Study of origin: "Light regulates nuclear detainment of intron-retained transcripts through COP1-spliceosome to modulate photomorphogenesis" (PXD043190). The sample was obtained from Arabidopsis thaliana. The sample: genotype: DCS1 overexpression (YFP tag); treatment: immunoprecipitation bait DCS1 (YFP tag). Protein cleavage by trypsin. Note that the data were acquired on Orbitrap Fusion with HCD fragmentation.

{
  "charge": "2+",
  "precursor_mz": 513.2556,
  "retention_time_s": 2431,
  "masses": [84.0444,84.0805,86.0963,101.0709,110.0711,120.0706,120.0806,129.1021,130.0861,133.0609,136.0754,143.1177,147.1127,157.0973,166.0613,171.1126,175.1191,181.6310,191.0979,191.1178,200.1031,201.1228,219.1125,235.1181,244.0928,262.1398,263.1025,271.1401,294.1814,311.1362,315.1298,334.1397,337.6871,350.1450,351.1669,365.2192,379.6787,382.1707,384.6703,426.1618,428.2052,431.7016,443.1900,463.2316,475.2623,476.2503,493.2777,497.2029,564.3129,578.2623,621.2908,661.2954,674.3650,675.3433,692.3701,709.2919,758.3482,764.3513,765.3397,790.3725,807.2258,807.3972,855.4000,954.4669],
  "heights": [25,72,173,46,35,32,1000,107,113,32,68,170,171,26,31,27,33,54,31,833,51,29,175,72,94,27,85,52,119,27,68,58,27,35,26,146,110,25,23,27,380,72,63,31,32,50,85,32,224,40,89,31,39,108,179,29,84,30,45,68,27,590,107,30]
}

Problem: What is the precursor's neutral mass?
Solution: Neutral mass: 1024.497 Da; formula: (m/z − 1.00728) × 2.

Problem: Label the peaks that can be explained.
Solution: y1 = 147.1127; y2 = 294.1814; y3 = 365.2192; y4 = 493.2777; y5 = 564.3129; y6 = 692.3701; y7 = 807.3972; y8 = 954.4669; b2 = 219.1125; b3 = 334.1397; b6 = 661.2954; y1-H2O = 129.1021; y1-NH3 = 130.0861; y4-H2O = 475.2623; y4-NH3 = 476.2503; y6-NH3 = 675.3433; y7-NH3 = 790.3725; a2 = 191.1178; internal QA = 200.1031; internal DQ = 244.0928; internal FD = 263.1025; internal AQA = 271.1401; internal DQA = 315.1298; internal DQAQ = 443.1900; imm Q-NH3 = 84.0444; imm K-NH3 = 84.0805; imm Q = 101.0709; imm F = 120.0806

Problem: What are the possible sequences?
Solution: AFDQAQAFK, high, 99%

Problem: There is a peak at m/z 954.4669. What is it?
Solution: Ion y8 is the peak at m/z 954.4669: the last 8 residues (FDQAQAFK), charge 1+.